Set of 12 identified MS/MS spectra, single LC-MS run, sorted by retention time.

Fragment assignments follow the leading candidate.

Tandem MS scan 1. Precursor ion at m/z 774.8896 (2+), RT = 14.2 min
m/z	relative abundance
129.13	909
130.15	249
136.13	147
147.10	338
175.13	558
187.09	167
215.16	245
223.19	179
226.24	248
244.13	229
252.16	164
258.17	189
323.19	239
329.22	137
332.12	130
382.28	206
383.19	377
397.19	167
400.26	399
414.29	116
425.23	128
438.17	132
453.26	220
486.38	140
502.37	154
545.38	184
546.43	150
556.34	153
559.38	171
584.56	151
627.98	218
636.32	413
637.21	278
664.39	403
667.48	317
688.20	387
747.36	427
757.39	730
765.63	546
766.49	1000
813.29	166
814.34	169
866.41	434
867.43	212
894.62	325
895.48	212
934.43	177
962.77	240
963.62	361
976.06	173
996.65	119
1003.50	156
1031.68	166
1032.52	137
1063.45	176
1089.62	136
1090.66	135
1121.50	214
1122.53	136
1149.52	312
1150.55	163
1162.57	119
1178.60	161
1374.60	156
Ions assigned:
  136.13 Y immonium
  175.13 y1
  187.09 a2
  215.16 b2
  382.28 y3-H2O
  400.26 y3
  486.38 b4
  556.34 y5
  765.63 precursor-H2O++
  813.29 b7-NH3
  934.43 y8
  1063.45 y9
  1149.52 b10
  1150.55 b10 isotope
  1178.60 y10
  1374.60 b12
Top hit: LTRDETNYGVPQR, high
Mods: none
Monoisotopic mass: 1547.7692 Da
Backbone bonds with an ion: 7 of 12
Measured neutral mass: 1547.765 Da

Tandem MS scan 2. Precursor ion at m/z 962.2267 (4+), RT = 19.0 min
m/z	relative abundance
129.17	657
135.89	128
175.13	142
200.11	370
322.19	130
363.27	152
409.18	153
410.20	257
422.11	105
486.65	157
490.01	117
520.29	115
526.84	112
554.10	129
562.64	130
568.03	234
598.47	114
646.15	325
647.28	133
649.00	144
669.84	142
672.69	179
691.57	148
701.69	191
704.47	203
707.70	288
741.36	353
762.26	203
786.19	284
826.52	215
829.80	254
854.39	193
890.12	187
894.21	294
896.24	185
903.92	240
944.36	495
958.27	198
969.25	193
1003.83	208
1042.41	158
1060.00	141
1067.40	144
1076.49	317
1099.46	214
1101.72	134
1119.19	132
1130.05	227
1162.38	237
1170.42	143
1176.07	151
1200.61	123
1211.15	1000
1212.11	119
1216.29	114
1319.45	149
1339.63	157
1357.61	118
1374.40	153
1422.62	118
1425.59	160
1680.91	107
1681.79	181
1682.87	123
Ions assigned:
  129.17 y1-H2O
  135.89 Y immonium
  200.11 b2
  363.27 b3
  520.29 y4-H2O
  568.03 b10++
  669.84 y13++
  762.26 b13++
  944.36 b28-H2O+++
  969.25 y19++
  1076.49 y32+++
  1099.46 y10
  1162.38 y24++ or y34+++
  1170.42 y11
  1211.15 y25++ or b23++
  1374.40 b27++
  1425.59 y14 or b12
  1680.91 y17
Top hit: AQYKEVTGQEYKPGSATAQKPASSPAATSSNTALYDK, fairly high
Mods: none
Monoisotopic mass: 3844.8755 Da
Backbone bonds with an ion: 10 of 36
Measured neutral mass: 3844.878 Da

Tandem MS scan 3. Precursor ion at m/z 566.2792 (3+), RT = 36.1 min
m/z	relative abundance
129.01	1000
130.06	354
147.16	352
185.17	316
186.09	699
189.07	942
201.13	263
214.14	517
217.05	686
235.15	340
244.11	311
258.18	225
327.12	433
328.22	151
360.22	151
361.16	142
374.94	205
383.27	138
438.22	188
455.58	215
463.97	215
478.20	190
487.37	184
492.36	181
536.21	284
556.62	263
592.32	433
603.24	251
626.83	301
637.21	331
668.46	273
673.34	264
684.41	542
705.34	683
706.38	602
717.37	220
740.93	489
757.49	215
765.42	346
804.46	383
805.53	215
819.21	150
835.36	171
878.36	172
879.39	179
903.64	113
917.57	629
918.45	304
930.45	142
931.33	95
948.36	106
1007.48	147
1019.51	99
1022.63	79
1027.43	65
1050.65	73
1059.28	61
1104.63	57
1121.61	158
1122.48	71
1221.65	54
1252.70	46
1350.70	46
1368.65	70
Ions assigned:
  129.01 y1-H2O
  147.16 y1
  189.07 a2
  217.05 b2
  258.18 y2-NH3
  383.27 y6++
  438.22 y3
  626.83 y10++
  637.21 y5
  673.34 b6-NH3
  684.41 y11++
  740.93 y12++
  765.42 y6
  819.21 b7
  878.36 y7
  1007.48 y8
  1104.63 y9-NH3
  1121.61 y9
  1122.48 y9 isotope
  1252.70 y10
  1350.70 y11-NH3
Top hit: SEIDMNEIKAQYQK, high
Mods: none
Monoisotopic mass: 1695.8138 Da
Backbone bonds with an ion: 10 of 13
Measured neutral mass: 1695.816 Da

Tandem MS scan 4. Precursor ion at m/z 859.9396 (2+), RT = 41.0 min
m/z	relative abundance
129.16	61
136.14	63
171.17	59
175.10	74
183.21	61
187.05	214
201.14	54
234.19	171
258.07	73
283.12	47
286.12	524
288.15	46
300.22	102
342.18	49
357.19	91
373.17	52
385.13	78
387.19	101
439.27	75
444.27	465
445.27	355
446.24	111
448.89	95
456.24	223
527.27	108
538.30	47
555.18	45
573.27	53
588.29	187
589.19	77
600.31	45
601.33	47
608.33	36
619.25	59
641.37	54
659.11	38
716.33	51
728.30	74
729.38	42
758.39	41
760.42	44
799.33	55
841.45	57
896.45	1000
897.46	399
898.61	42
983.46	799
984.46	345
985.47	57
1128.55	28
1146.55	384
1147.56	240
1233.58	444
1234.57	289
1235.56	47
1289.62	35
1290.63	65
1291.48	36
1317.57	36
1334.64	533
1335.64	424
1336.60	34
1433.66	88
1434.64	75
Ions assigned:
  136.14 Y immonium
  175.10 y1
  187.05 b2
  258.07 a3
  286.12 b3
  342.18 y3-NH3
  357.19 a4
  385.13 b4
  439.27 y4-NH3
  448.89 y9++
  456.24 y4
  527.27 y5
  555.18 b6-H2O
  573.27 b6
  641.37 y6
  728.30 y7
  729.38 y7 isotope
  799.33 y8
  896.45 y9
  897.46 y9 isotope
  983.46 y10
  984.46 y10 isotope
  1128.55 y11-H2O
  1146.55 y11
  1147.56 y11 isotope
  1233.58 y12
  1234.57 y12 isotope
  1317.57 y13-NH3
  1334.64 y13
  1335.64 y13 isotope
  1433.66 y14
  1434.64 y14 isotope
Top hit: GEVVTSYSPASNAPIAR, high
Mods: none
Monoisotopic mass: 1717.8635 Da
Backbone bonds with an ion: 13 of 16
Protein: Alpha-aminoadipic semialdehyde dehydrogenase (aldh7a1.S, A0A1L8HR02)
Protein positions: 64-80
Measured neutral mass: 1717.865 Da

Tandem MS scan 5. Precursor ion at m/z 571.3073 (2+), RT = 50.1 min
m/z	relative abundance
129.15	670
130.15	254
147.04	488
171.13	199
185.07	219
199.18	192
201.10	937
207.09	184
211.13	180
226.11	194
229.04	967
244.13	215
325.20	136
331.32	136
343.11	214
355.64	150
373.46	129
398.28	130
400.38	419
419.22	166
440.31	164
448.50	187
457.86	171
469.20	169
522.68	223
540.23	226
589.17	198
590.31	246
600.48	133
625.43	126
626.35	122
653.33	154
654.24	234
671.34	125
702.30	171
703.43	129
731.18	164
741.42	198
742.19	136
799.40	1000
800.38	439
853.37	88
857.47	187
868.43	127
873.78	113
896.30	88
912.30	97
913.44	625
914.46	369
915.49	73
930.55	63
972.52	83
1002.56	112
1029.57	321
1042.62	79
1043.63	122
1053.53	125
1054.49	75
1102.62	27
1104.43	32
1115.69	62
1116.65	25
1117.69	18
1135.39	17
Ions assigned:
  129.15 y1-H2O
  147.04 y1
  201.10 a2
  211.13 b2-H2O
  229.04 b2
  331.32 y3
  343.11 b3
  400.38 y7++
  440.31 b4
  589.17 y5
  654.24 a6
  702.30 y6
  799.40 y7
  800.38 y7 isotope
  913.44 y8
  914.46 y8 isotope
  1042.62 y9
Top hit: VENPLEEAIK, high
Mods: none
Monoisotopic mass: 1140.6027 Da
Backbone bonds with an ion: 7 of 9
Measured neutral mass: 1140.600 Da

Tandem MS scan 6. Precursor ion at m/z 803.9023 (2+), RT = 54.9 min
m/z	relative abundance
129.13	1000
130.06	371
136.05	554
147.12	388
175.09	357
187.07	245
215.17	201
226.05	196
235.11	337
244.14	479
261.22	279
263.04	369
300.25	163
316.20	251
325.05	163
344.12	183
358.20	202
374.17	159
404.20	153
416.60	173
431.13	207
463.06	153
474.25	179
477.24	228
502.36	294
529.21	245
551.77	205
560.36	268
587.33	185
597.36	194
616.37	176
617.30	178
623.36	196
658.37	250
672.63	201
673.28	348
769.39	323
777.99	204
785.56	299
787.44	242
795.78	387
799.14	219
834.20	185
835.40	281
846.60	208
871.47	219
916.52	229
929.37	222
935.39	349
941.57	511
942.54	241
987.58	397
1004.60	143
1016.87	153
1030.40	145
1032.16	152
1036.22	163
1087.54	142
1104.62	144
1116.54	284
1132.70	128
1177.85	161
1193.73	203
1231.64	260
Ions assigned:
  129.13 y1-H2O
  147.12 y1
  235.11 a2
  263.04 b2
  358.20 b3-H2O
  374.17 y3
  502.36 y4
  616.37 y11++
  617.30 b11++
  658.37 y6
  673.28 b6-H2O
  787.44 y7
  795.78 precursor-NH3++
  916.52 y8
  987.58 y9
  1087.54 b10-H2O
  1116.54 y10
  1231.64 y11
Top hit: FDLDEAEEGVKNLK, high
Mods: none
Monoisotopic mass: 1605.7886 Da
Backbone bonds with an ion: 10 of 13
Measured neutral mass: 1605.790 Da

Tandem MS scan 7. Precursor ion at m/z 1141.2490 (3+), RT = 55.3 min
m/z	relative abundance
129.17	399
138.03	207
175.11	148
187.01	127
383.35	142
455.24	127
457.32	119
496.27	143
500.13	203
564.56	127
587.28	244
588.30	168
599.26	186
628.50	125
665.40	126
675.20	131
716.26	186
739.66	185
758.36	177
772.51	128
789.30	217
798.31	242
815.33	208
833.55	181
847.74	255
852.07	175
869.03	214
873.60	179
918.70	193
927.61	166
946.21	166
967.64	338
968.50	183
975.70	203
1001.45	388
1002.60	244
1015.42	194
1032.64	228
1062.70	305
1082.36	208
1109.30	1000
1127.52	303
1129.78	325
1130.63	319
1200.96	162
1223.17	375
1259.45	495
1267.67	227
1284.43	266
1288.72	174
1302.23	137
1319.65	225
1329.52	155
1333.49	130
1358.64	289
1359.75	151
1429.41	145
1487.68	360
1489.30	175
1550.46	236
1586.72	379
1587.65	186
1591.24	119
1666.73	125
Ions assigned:
  175.11 y1
  587.28 y5
  716.26 y6
  798.31 y7-NH3
  815.33 y7
  869.03 b17++
  918.70 b18++
  1001.45 y9
  1002.60 y9 isotope
  1032.64 b20++
  1082.36 b21++
  1259.45 y11
  1319.65 b13-NH3
  1358.64 y12
  1359.75 y12 isotope
  1487.68 y13
  1586.72 y14
  1587.65 y14 isotope
  1591.24 y30++
Top hit: IKPGTNHVAFISAQNTGVVEVEEGEVEGNQLR, fairly high
Mods: none
Monoisotopic mass: 3420.7274 Da
Backbone bonds with an ion: 11 of 31
Protein: THAP-type domain-containing protein (thap4.S, A0A974CUM3)
Protein positions: 405-436
Measured neutral mass: 3420.725 Da

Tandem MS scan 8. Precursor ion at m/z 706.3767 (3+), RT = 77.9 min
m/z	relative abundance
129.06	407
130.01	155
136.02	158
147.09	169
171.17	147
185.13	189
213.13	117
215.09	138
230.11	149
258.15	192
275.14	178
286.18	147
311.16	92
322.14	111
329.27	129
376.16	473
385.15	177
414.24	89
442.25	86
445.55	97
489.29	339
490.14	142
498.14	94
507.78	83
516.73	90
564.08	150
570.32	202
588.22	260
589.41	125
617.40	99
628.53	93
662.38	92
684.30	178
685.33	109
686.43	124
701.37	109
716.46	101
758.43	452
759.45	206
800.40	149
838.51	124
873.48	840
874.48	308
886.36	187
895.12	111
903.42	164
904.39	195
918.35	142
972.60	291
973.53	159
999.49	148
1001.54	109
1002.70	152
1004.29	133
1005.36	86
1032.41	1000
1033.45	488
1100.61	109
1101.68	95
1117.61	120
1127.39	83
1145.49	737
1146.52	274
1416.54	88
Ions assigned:
  129.06 y1-H2O
  147.09 y1
  258.15 y2-NH3
  275.14 y2
  376.16 y3
  489.29 y4
  490.14 y4 isotope
  507.78 b10-H2O++
  516.73 b10++
  570.32 b6
  588.22 y5
  589.41 y5 isotope
  701.37 y6
  758.43 y7
  759.45 y7 isotope
  800.40 b8
  873.48 y8
  874.48 y8 isotope
  886.36 b9-NH3
  903.42 b9
  972.60 y9
  973.53 y9 isotope
  1032.41 b10
  1033.45 b10 isotope
  1145.49 b11
  1146.52 b11 isotope
  1416.54 b14
Top hit: KLGGTIDDCELVDGLVLTQK, high
Mods: none
Monoisotopic mass: 2116.1086 Da
Backbone bonds with an ion: 13 of 19
Measured neutral mass: 2116.108 Da

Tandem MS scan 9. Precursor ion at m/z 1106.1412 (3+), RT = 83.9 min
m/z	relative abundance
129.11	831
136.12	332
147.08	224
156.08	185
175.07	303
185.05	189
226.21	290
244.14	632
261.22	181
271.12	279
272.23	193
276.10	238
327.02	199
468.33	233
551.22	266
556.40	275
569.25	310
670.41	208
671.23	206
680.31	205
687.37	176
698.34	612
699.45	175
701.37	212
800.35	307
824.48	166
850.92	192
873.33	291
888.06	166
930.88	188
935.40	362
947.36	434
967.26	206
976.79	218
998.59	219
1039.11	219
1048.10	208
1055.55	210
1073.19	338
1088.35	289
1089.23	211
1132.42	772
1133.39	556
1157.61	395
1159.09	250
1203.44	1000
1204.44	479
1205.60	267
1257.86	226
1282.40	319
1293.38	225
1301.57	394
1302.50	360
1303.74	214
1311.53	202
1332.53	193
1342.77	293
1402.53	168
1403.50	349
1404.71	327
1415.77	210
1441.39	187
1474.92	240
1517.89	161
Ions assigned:
  136.12 y2++
  156.08 y1
  271.12 y2
  551.22 b6-H2O
  569.25 b6
  671.23 y6
  680.31 b7-H2O
  698.34 b7
  699.45 b7 isotope
  800.35 y7
  947.36 y8
  1132.42 y10
  1133.39 y10 isotope
  1203.44 y11
  1204.44 y11 isotope
  1302.50 y12
  1403.50 y13
Top hit: TEGPALEPEDGMDVENTQTVAGQFEDADVDH, high
Mods: none
Monoisotopic mass: 3315.3997 Da
Backbone bonds with an ion: 11 of 30
Measured neutral mass: 3315.402 Da

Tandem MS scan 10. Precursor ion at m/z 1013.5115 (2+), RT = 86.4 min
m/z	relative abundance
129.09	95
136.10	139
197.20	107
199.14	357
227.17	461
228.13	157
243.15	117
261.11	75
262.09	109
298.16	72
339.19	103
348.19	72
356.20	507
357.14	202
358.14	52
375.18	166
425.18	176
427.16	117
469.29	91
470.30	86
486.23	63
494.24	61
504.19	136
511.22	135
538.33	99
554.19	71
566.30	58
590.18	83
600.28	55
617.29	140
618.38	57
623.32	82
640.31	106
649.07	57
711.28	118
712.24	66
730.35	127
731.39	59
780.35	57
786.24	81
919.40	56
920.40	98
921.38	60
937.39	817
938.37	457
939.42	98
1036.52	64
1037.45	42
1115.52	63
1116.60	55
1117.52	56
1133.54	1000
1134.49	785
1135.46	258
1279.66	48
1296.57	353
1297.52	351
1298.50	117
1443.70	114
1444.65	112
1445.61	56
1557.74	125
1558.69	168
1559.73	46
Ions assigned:
  129.09 y1-H2O
  136.10 Y immonium
  199.14 a2
  227.17 b2
  243.15 y2-H2O
  261.11 y2
  339.19 b3-NH3
  348.19 y3
  356.20 b3
  469.29 b4
  494.24 y4-NH3
  511.22 y4
  566.30 b5-NH3
  623.32 y5-NH3
  640.31 y5
  649.07 y11++
  711.28 y6
  712.24 y6 isotope
  730.35 b6
  731.39 b6 isotope
  919.40 y8-H2O
  920.40 y8-NH3
  921.38 y8-NH3 isotope
  937.39 y8
  938.37 y8 isotope
  1036.52 y9
  1037.45 y9 isotope
  1115.52 y10-H2O
  1116.60 y10-H2O isotope
  1133.54 y10
  1134.49 y10 isotope
  1279.66 y11-NH3
  1296.57 y11
  1297.52 y11 isotope
  1443.70 y12
  1444.65 y12 isotope
  1557.74 y13
Top hit: IIEINFYPVPEAEYSNK, high
Mods: none
Monoisotopic mass: 2025.0095 Da
Backbone bonds with an ion: 13 of 16
Measured neutral mass: 2025.008 Da

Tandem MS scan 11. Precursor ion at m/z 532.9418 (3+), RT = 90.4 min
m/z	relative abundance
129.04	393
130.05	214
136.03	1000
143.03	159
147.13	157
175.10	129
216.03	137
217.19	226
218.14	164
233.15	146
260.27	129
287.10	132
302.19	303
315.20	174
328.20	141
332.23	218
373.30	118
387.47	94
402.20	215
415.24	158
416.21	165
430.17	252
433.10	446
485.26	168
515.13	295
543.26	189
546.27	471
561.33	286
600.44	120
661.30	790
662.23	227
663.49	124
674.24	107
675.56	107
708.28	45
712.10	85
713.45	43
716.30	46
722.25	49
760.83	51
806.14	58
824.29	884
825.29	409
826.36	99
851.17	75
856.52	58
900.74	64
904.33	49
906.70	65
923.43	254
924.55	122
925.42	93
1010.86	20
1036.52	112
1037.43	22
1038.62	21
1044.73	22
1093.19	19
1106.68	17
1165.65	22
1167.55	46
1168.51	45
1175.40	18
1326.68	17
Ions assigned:
  129.04 b2
  136.03 Y immonium
  147.13 y1
  217.19 y4++
  218.14 y2
  315.20 y3-NH3
  332.23 y3
  387.47 b8++
  402.20 a5
  415.24 y4-H2O
  416.21 y4-NH3
  430.17 b5
  433.10 y4
  543.26 b6-H2O
  546.27 y5
  561.33 b6
  661.30 y6
  662.23 y6 isotope
  674.24 b7
  824.29 y7
  825.29 y7 isotope
  923.43 y8
  924.55 y8 isotope
  1036.52 y9
  1037.43 y9 isotope
  1167.55 y10
Top hit: GAMGIMLVYDITNAK, high
Mods: none
Monoisotopic mass: 1595.8051 Da
Backbone bonds with an ion: 11 of 14
Measured neutral mass: 1595.804 Da

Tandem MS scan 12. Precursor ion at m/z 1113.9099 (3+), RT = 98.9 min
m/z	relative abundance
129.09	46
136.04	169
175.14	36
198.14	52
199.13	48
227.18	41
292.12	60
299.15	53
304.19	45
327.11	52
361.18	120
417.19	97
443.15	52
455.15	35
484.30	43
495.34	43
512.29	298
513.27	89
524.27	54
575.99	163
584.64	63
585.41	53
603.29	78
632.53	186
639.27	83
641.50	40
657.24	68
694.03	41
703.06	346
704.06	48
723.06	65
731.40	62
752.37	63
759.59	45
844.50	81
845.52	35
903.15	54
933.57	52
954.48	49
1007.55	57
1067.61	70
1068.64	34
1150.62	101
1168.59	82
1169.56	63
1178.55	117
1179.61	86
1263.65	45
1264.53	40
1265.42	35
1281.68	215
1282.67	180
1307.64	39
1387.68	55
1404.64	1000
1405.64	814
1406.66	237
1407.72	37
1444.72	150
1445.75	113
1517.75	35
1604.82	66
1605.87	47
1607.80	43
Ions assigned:
  136.04 Y immonium
  175.14 y1
  304.19 y2
  417.19 y3
  484.30 a5
  512.29 b5
  513.27 b5 isotope
  575.99 b11-H2O++
  603.29 y5
  632.53 b12-H2O++
  641.50 b12++
  703.06 y12++
  723.06 b13++
  731.40 y6
  759.59 y13++
  844.50 y7
  845.52 y7 isotope
  954.48 b9
  1007.55 y8
  1067.61 b10
  1068.64 b10 isotope
  1150.62 b11-H2O
  1168.59 b11
  1169.56 b11 isotope
  1178.55 y10
  1179.61 y10 isotope
  1263.65 b12-H2O
  1264.53 b12-H2O isotope
  1281.68 b12
  1282.67 b12 isotope
  1307.64 y11
  1387.68 y12-NH3
  1404.64 y12
  1405.64 y12 isotope
  1444.72 b13
  1445.75 b13 isotope
  1517.75 y13
  1604.82 y14
  1605.87 y14 isotope
  1607.80 b14
Top hit: KGNLVPTDEITIYYQSLPEGNYLQSVIER, high
Mods: none
Monoisotopic mass: 3338.7034 Da
Backbone bonds with an ion: 19 of 28
Measured neutral mass: 3338.708 Da

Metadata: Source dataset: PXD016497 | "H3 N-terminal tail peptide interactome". Sampled organism(s): Xenopus laevis. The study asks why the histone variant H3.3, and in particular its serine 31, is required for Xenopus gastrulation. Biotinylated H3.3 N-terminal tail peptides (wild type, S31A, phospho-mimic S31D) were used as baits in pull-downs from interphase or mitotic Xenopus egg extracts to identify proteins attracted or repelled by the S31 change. Sample details: material: egg extract; extract: biotinylated H3.3 N-terminal tail peptide pull-down, streptavidin beads. The protease used was trypsin. The instrument in this experiment was Orbitrap Fusion; ions were fragmented by HCD. Fragments were measured at unit resolution, so match them within 0.5 m/z.